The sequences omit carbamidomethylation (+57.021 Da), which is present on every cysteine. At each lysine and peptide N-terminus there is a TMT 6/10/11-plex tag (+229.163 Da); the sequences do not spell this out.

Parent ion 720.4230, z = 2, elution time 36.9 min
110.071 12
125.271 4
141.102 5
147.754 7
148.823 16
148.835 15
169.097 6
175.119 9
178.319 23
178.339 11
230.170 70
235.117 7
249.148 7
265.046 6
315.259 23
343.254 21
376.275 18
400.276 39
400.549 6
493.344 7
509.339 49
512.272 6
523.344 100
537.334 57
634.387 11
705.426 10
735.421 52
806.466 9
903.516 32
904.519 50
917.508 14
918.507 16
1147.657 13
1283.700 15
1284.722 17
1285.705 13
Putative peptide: IGHPAPN[Deamidated]FK
Confidence: 0.99
Could also be: n/a
Chemical formula: C62[13C]8H108N14[15N]2O16; Precursor error: -1.7 ppm; Share of listed intensity explained: 72%; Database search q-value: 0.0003; Species: Homo sapiens; Observed mass: 1438.831 Da; Residues whose order the peaks leave open: P6-N7
Peaks accounted for:
110.071 immonium H
141.102 internal PA-CO
169.097 internal PA
230.170 intact tag
235.117 internal HP
315.259 a1+
343.254 b1+
376.275 y1+
400.276 b2+
509.339 a3+
512.272 y7-NH3++
523.344 y2+
537.334 b3+
634.387 b4+
705.426 b5+
735.421 y4+
806.466 y5+
903.516 y6+
917.508 b7+
918.507 b7+ M+1

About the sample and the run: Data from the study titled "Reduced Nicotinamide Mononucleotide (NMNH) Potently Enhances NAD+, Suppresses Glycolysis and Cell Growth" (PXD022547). Species: Homo sapiens. Sample conditions: material: cultured cells. Proteolytic enzyme: trypsin. Tandem mass spectra were obtained on Orbitrap Fusion Lumos by means of HCD fragmentation.